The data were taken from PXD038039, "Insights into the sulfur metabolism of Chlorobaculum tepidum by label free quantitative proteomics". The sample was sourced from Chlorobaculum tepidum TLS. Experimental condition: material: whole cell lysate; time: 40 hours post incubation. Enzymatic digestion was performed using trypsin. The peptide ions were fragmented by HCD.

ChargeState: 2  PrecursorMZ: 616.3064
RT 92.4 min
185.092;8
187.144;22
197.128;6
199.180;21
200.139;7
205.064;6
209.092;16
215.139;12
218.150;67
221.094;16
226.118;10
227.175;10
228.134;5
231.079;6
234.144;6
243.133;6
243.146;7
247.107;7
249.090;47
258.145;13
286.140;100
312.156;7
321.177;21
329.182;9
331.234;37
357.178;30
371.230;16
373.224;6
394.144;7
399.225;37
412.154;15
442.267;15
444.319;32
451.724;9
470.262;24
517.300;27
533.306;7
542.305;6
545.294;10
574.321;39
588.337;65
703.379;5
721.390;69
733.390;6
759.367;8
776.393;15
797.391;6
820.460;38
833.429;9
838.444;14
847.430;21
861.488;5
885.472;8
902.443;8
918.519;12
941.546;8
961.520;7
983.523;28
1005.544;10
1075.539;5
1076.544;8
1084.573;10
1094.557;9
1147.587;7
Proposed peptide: M[Oxidation]TYVFGPVSSK (0.99)
Modifications: oxidation on M1
Monoisotopic mass: 1230.5955 Da
Share of listed intensity explained: 30%
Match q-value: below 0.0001
Measured neutral mass: 1230.598 Da
Fragment matches:
721.390	y7
249.090	b2
574.321	y6
820.460	y8
983.523	y9
517.300	y5
321.177	y3
221.094	a2
412.154	b3
1084.573	y10
185.092	b2-CH4SO
394.144	b3-H2O
234.144	y2
231.079	b2-H2O
703.379	y7-H2O